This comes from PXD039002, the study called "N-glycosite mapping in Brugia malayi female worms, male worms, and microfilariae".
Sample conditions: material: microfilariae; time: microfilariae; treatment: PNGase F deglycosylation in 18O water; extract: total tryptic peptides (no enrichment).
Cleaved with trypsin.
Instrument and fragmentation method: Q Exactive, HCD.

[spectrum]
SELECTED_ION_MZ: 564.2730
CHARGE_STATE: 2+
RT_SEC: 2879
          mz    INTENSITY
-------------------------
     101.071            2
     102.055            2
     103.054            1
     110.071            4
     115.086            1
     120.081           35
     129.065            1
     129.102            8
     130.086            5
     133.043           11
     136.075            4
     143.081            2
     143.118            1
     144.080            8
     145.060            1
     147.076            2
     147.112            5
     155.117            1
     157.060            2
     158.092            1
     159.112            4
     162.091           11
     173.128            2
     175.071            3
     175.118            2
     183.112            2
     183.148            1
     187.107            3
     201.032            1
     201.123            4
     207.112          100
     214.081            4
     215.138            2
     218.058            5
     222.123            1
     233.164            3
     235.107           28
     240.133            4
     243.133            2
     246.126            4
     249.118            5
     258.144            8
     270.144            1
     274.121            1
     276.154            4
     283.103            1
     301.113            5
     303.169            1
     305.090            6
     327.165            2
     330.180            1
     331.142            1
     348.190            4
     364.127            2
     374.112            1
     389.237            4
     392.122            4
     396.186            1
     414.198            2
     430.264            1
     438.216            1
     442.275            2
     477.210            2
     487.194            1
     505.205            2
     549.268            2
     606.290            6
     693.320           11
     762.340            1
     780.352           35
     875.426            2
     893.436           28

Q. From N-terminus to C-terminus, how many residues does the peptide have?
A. 10 residues in total.

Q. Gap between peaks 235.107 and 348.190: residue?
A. Observed 113.083, residue mass 113.084, matched to leucine or isoleucine (L/I).

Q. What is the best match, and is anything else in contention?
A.
#1 SFLSSGC[+57.0215]IEK, probability 99%

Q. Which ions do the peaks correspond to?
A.
147.112,y1
276.154,y2
389.237,y3
549.268,y4
606.290,y5
693.320,y6
780.352,y7
893.436,y8
235.107,b2
348.190,b3
129.102,y1-H2O
130.086,y1-NH3
258.144,y2-H2O
762.340,y7-H2O
875.426,y8-H2O
438.216,y8-H2O^2+
330.180,b3-H2O
207.112,a2
145.060,internal SG
147.076,internal SS-CO
157.060,internal SS-H2O
173.128,internal LS-CO
175.071,internal SS
183.112,internal LS-H2O
201.123,internal LS
215.138,internal IE-CO
218.058,internal GC[+57.0215]
243.133,internal IE
246.126,internal C[+57.0215]I-CO
274.121,internal C[+57.0215]I
305.090,internal SGC[+57.0215]
331.142,internal GC[+57.0215]I
392.122,internal SSGC[+57.0215]
102.055,Imm-E
120.081,Imm-F
133.043,Imm-C(cam)

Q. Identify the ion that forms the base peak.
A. The m/z 207.112 peak is a2, meaning the first 2 residues (SF), charge 1+, minus CO.

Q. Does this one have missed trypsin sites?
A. Zero missed sites.

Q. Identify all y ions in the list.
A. y1, y2, y3, y4, y5, y6, y7 and y8.

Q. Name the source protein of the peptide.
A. BMA-PCP-5 (bma-pcp-5, A0A0K0JST5), residues 224 to 233.